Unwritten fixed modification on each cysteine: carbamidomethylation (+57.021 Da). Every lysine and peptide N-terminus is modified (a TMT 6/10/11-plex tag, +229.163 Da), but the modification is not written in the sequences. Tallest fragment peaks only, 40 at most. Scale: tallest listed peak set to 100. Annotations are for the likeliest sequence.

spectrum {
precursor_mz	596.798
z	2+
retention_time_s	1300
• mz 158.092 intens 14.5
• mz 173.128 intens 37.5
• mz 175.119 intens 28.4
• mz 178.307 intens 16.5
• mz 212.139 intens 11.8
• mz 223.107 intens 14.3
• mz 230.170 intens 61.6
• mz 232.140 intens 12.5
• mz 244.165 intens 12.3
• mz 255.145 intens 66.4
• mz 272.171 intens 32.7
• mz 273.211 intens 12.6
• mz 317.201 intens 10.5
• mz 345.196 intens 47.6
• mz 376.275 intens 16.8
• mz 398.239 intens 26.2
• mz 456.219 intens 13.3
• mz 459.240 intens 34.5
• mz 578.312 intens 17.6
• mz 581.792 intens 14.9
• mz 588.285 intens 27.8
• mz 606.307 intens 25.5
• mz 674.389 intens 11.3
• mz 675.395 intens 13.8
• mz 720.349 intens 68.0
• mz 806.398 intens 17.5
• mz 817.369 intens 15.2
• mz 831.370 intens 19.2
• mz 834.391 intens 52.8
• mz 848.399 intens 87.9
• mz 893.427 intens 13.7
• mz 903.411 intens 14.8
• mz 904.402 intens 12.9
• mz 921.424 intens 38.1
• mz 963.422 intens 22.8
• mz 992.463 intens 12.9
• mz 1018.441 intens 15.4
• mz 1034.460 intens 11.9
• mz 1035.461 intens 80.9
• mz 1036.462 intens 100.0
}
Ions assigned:
158.092 y1-NH3
175.119 y1
230.170 tag ion
255.145 y2-NH3
272.171 y2
317.201 a1
345.196 b1
456.219 y4-NH3
459.240 b2
578.312 a3
588.285 precursor-NH3^2+
606.307 b3
720.349 b4
806.398 a5
817.369 b5-NH3
831.370 y7-NH3
834.391 b5
848.399 y7
893.427 a6
903.411 b6-H2O
904.402 b6-NH3
921.424 b6
Best hit: DNFNNSPR
Confidence in the match: secure, 99%
Modified residues: only the fixed ones | Molecular formula: C47[13C]4H78N15[15N]O17 | Share of listed intensity explained: 62% | Cleavages seen: 7 of 7 | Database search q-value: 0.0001 | Observed mass: 1191.581 Da

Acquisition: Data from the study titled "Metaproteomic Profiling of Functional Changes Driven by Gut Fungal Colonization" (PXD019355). Material from Mus musculus was analysed. The sample: material: jejunal tissue. The peptides result from digestion with trypsin. Instrument: Orbitrap Fusion Lumos (fragmentation by HCD).